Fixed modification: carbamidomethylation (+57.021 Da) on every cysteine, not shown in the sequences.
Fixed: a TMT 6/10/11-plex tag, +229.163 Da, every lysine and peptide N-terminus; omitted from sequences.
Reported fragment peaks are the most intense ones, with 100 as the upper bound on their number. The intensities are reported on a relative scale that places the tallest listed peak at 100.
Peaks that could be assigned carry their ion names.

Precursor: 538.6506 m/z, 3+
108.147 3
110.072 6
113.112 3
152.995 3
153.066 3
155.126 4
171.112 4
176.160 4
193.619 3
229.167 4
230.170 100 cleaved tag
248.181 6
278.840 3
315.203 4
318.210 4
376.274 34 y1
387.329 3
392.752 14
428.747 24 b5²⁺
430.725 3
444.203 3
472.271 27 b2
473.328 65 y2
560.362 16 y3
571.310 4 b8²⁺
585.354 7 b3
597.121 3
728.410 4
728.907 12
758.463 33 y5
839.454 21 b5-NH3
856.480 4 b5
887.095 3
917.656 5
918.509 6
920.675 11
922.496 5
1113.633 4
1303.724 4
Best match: NQLRDPTSPK 99%
Monoisotopic mass: 1612.9302 Da | Precursor error: -0.2 ppm | Matched intensity: 72% | Backbone bonds with an ion: 6 of 9 | Precursor neutral mass: 1612.930 Da | Peptide ends: one end was not made by the enzyme | Residues the ladder does not order: N1-Q2, R4-D5, P6-T7

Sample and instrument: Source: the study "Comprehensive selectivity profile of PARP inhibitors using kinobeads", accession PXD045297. Derived from Homo sapiens. Enzyme: trypsin.